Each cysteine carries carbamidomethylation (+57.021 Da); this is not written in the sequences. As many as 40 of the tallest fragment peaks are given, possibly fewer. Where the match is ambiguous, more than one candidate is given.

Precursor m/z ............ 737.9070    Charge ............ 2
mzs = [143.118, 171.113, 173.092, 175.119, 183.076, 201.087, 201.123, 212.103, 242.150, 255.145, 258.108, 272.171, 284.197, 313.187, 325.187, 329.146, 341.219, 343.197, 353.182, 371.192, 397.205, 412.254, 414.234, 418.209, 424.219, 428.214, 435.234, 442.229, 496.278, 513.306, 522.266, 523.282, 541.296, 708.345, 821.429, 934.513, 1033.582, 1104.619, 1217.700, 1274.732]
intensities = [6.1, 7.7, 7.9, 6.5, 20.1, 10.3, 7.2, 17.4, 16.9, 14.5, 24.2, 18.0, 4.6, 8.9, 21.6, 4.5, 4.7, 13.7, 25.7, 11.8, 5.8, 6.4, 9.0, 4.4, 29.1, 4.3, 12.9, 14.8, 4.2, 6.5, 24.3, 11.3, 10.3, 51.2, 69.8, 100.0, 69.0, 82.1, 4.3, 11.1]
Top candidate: EAGLAVIIWSYPR (prob. 99%)
Chemical formula: C70H107N17O18
Precursor mass error: +1.0 ppm
Share of listed intensity explained: 91%
Bond coverage: 11 of 12
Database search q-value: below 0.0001
Taxon: Bdellovibrio bacteriovorus
Precursor neutral mass: 1473.799 Da
Stretches of unproven order: E1-A2
Explained peaks: 143.118 = GL-CO internal, 171.113 = GL internal, 173.092 = a2, 175.119 = y1, 183.076 = b2-H2O, 201.087 = b2, 242.150 = AGL internal, 255.145 = y2-NH3, 258.108 = b3, 272.171 = y2, 284.197 = LAV internal, 313.187 = AGLA internal, 341.219 = GLAV internal, 343.197 = a4, 353.182 = b4-H2O, 371.192 = b4, 414.234 = a5, 418.209 = y3-NH3, 424.219 = b5-H2O, 435.234 = y3, 442.229 = b5, 513.306 = a6, 522.266 = y4, 523.282 = b6-H2O, 541.296 = b6, 708.345 = y5, 821.429 = y6, 934.513 = y7, 1033.582 = y8, 1104.619 = y9, 1217.700 = y10, 1274.732 = y11

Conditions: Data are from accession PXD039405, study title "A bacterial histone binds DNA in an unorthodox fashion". Experimental condition: organism: Bdellovibrio bacteriovorus; material: cells; extract: whole cell extract; method: Q Exactive, HCD, 120 min gradient. The protease used was trypsin. Fragment ions were generated by HCD.